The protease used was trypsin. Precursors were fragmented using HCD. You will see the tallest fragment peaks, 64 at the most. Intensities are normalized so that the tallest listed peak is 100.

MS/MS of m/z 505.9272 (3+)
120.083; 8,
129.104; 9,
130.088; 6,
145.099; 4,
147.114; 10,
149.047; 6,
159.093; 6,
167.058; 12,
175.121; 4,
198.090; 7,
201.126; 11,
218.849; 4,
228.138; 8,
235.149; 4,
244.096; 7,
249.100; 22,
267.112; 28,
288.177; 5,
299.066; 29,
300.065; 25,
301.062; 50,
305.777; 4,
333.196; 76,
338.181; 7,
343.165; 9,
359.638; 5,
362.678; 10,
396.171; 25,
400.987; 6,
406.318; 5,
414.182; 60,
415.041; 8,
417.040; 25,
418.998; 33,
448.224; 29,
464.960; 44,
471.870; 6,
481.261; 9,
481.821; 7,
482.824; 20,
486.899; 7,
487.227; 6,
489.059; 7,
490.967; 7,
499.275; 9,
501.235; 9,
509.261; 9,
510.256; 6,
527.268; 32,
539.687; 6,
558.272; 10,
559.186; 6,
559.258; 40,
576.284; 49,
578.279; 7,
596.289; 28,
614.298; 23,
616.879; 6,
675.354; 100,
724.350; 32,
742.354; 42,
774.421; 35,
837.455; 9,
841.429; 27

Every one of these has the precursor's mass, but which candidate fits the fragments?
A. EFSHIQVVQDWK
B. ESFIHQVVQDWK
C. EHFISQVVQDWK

Option C: EHFISQVVQDWK.

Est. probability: 0.99
Assignments:
- imm. F, 120.083
- y1-H2O, 129.104
- y1-NH3, 130.088
- y1, 147.114
- imm. W, 159.093
- internal IS, 201.126
- internal QV, 228.138
- internal QD, 244.096
- b2-H2O, 249.100
- b2, 267.112
- y2, 333.196
- y5^2+, 338.181
- internal VQD, 343.165
- b6-H2O^2+, 362.678
- b3-H2O, 396.171
- b3, 414.182
- y3, 448.224
- a4, 499.275
- b4-H2O, 509.261
- b4, 527.268
- y4-H2O, 558.272
- y4-NH3, 559.258
- y4, 576.284
- b5-H2O, 596.289
- b5, 614.298
- y5, 675.354
- b6-H2O, 724.350
- b6, 742.354
- y6, 774.421
- b7, 841.429